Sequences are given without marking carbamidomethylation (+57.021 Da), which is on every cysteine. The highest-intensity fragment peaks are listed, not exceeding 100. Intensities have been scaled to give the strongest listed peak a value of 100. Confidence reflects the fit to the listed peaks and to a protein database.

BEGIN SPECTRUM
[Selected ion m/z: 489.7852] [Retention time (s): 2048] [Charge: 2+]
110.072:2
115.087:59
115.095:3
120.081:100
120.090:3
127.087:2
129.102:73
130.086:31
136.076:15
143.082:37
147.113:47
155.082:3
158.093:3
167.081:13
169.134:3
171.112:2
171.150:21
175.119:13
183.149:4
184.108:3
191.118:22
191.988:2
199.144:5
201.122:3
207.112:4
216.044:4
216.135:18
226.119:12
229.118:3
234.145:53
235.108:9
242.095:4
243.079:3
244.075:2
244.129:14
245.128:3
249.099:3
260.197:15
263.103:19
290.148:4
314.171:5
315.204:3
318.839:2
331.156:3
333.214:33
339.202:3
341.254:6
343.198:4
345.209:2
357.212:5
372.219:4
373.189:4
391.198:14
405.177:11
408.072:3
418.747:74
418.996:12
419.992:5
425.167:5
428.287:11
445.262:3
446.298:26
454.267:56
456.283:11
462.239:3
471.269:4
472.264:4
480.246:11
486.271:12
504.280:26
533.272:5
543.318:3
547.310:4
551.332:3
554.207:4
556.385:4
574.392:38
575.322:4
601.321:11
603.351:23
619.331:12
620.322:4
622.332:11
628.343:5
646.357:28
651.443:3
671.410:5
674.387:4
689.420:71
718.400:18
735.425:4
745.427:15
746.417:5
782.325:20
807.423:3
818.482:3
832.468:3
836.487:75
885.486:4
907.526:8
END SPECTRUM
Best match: [Carbamyl]-VFDKIVSK
P(correct): 0.99
Modifications: carbamylation on the N-terminus; Share of listed intensity explained: 66%; Bonds covered: 7 of 7; Source protein: Secretogranin-3 (SCG3, Q8WXD2); Measured neutral mass: 977.556 Da; Order not shown by the fragments: none
Assignments:
115.087	a1
120.081	imm. F
129.102	y1-H2O
130.086	y1-NH3
143.082	b1
147.113	y1
216.135	y2-H2O
234.145	y2
235.108	internal FD-CO
244.129	internal DK
263.103	internal FD
290.148	b2
315.204	y3-H2O
333.214	y3
341.254	internal KIV
357.212	internal DKI
391.198	internal FDK
405.177	b3
418.747	y7(2+)
428.287	y4-H2O
446.298	y4
456.283	internal DKIV
504.280	internal FDKI
533.272	b4
556.385	y5-H2O
574.392	y5
628.343	b5-H2O
646.357	b5
671.410	y6-H2O
689.420	y6
745.427	b6
818.482	y7-H2O
836.487	y7

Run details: This one is from Homo sapiens. The peptide ions were fragmented by HCD.